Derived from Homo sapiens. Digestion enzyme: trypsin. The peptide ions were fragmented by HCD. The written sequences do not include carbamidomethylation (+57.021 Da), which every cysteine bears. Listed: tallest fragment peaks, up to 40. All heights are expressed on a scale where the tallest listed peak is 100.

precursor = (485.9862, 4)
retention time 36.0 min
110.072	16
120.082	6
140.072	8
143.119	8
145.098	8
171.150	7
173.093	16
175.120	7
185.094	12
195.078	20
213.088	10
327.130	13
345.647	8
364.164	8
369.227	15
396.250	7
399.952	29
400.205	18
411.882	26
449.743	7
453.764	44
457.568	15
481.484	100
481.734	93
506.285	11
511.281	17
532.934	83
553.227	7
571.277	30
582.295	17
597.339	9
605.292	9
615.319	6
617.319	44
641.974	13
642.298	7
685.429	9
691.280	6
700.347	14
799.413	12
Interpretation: QTDPEHPDN[+0.9840]DRFILSR
Certainty: 99%
PTMs: deamidation on N9 | Calculated monoisotopic mass: 1939.9024 Da | Protein match: Transketolase-like protein 2 (TKTL2, Q9H0I9) | Position in protein: 61-76
Assignments: 481.484 precursor-H2O++++, 481.734 precursor-NH3++++, 532.934 y13+++, 617.319 y10++, 453.764 y7++, 571.277 y14+++, 399.952 y13++++, 411.882 y10+++, 400.205 y13++++ 13C, 511.281 y8++, 110.072 immonium H, 457.568 y11+++, 327.130 b3-H2O+, 213.088 b2-NH3+, 345.647 b6-H2O++, 364.164 internal PEH, 175.120 y1+, 553.227 b5-H2O+, 396.250 y6++, 120.082 immonium F